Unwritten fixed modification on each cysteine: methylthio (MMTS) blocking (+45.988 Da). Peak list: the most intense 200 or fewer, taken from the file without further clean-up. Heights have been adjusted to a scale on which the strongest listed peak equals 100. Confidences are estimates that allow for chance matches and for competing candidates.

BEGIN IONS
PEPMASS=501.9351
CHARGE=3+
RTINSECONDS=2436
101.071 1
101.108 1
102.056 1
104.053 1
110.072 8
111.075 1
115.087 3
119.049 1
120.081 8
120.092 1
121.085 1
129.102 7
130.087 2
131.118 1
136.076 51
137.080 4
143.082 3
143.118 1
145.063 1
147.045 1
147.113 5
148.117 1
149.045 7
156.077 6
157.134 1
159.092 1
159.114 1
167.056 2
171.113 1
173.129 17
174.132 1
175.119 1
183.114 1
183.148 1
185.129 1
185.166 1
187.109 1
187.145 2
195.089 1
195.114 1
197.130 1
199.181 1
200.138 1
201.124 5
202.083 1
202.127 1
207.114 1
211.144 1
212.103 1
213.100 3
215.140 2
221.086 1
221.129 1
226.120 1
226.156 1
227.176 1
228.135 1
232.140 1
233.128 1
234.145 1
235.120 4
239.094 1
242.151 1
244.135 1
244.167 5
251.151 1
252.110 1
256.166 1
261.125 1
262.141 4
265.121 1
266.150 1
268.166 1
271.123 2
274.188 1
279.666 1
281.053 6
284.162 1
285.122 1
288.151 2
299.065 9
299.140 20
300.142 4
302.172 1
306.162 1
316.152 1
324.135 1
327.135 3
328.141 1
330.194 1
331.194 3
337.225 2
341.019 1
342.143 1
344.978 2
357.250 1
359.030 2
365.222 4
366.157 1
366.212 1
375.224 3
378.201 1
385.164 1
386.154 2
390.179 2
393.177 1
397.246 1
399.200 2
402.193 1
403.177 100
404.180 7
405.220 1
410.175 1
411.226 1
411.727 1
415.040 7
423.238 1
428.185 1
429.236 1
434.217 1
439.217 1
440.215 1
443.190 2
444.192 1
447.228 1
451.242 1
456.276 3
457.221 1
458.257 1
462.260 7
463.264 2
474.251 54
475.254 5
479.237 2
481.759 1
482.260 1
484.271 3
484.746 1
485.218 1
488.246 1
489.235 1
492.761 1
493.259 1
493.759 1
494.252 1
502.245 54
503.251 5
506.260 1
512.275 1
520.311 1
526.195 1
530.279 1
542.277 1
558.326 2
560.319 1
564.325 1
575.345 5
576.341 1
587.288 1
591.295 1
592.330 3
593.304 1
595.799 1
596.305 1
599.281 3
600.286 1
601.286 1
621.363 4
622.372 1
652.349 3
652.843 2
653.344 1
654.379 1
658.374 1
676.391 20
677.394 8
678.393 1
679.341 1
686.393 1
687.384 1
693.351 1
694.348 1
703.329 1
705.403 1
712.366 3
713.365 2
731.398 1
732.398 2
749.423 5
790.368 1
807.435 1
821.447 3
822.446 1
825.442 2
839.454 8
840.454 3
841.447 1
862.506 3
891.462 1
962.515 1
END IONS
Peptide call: SLINNHIIGVTEGH
Certainty: good
PTMs: none
Chemical formula: C65H106N20O21
Precursor error: -0.4 ppm
Intensity explained: 10%
Bonds covered: 10 of 13
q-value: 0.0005
From protein: Large ribosomal subunit protein uL6m (MRPL6, P32904)
Species: Saccharomyces cerevisiae
Termini: one end was not made by the enzyme
Residues the ladder does not order: S1-L2, G9-V10
Interpreted peaks: 156.077 y1; 213.100 y2; 342.143 y3; 443.190 y4; 599.281 y6; 712.366 y7; 825.442 y8; 962.515 y9; 481.759 y9^2; 595.799 y11^2; 652.349 y12^2; 201.124 b2; 195.089 y2-H2O; 324.135 y3-H2O; 694.348 y7-H2O; 807.435 y8-H2O; 587.288 y11-NH3^2; 183.114 b2-H2O; 411.226 b4-NH3; 173.129 a2; 102.056 Imm-E; 110.072 Imm-H; 111.075 Imm-H M+1; 174.132 a2 M+1; 202.127 b2 M+1; 444.192 y4 M+1; 482.260 y9^2 M+1; 596.305 y11^2 M+1; 600.286 y6 M+1; 713.365 y7 M+1

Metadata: The analysed material came from Saccharomyces cerevisiae. Percoll-gradient purified mitochondria from YPGlyA-grown cells, guanidine lysis, acetone precipitation, tryptic digestion; Evosep One with Orbitrap Exploris 480, DDA positive mode; searches include phosphoadenosine (HKSTY) and phosphorylation variable modifications. The sample: material: mitochondria; method: Orbitrap Exploris 480, DDA positive mode. Cleaved with trypsin.